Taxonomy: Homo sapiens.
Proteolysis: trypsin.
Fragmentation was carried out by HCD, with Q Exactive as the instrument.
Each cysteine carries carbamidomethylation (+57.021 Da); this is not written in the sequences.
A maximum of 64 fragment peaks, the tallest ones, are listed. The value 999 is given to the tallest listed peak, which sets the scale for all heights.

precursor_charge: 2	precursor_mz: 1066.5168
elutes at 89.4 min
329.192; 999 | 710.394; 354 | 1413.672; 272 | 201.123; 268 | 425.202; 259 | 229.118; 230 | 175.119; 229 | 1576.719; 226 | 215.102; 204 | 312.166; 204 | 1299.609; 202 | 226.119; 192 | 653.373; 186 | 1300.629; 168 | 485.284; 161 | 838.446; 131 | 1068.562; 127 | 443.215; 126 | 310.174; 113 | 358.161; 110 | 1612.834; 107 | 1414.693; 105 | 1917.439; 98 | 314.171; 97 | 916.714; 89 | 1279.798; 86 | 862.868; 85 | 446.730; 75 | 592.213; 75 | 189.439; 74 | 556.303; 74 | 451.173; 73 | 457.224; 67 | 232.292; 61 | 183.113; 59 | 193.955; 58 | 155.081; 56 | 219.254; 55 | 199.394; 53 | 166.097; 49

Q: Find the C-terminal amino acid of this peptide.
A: Arginine (R).

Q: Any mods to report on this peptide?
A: No, none to report.

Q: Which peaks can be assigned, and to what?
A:
175.119 y1
329.192 y3
485.284 y5
653.373 y7
710.394 y8
838.446 y9
1299.609 y13
1413.672 y14
229.118 b2
443.215 b4
556.303 b5
1576.719 b14
312.166 y3-NH3
310.174 b3-H2O
425.202 b4-H2O
201.123 a2
155.081 int(GP)
215.102 int(VD)
226.119 int(GPA)
314.171 int(VVD)

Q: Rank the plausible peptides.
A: EVVDLYNGMCLQGPAGVPGR, 0.99